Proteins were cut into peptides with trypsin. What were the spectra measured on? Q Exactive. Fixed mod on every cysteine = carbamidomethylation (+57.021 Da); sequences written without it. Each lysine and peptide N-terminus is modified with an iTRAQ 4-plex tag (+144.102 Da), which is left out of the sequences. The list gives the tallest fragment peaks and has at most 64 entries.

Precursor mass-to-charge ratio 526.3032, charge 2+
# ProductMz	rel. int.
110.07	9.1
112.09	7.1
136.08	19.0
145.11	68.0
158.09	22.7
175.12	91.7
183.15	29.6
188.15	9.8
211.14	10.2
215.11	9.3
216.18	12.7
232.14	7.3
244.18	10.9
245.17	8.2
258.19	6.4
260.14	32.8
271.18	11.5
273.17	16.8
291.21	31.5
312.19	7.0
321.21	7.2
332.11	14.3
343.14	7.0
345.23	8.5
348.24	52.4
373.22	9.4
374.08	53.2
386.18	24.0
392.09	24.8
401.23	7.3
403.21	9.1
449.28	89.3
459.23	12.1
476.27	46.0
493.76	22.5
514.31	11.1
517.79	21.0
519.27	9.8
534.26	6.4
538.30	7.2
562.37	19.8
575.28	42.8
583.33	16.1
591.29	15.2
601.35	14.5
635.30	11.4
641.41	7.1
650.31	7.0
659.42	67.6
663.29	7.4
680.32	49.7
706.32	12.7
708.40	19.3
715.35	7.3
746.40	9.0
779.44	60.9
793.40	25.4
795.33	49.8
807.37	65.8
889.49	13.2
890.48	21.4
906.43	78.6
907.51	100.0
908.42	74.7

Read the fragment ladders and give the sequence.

Precursor: m/z 526.3032; charge: 2+; neutral mass: 1050.592 Da.

y series read C-terminus first; origin at water plus a proton (19.018):
y1 175.12: +156.10 = R
y(n) 538.30: +363.18 = an open gap
y(n) 708.40: +170.10 = tentatively A + V, or G + L/I, order unknown
y(n) 779.44: +71.04 = A
From: last y ion; to: whole peptide (MH+); difference: 272.16 = Q with the terminal +144.10

b ions read from the N-terminal end; the starting point is a proton (1.007):
b1 273.17: +272.16 = Q with the terminal +144.10
b(n) 401.23: +128.06 = tentatively Q, or A + G, order unknown
b(n) 514.31: +113.08 = L/I
b(n) 601.35: +87.04 = S
From the end of the b ladder to the whole peptide (MH+, less water): 432.24 = tentatively C(+57.02) + K(+144.10), order unknown

Joining the ladders at b 401.23 and y 708.40: 57.02 = G
Joining the ladders at b 601.35 and y 175.12: 276.14 = tentatively L/I + Y, order unknown

Putting the steps together: QAGLS[276.14]R. This is not a full sequence. Each L may be isoleucine.

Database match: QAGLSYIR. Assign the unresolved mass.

276.14: YI, 276.147 by calculation
The whole peptide comes to 1050.594 Da, against 1050.592 measured.

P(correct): 0.99
Peaks accounted for:
imm R-NH3: 112.09
imm Y: 136.08
tag ion: 145.11
y1-NH3: 158.09
y1: 175.12
a1: 245.17
y2-NH3: 271.18
b1: 273.17
b3: 401.23
b4: 514.31
prec-NH3^2+: 517.79
y4: 538.30
b5-H2O: 583.33
b5: 601.35
y6: 708.40
b6-H2O: 746.40
y7: 779.44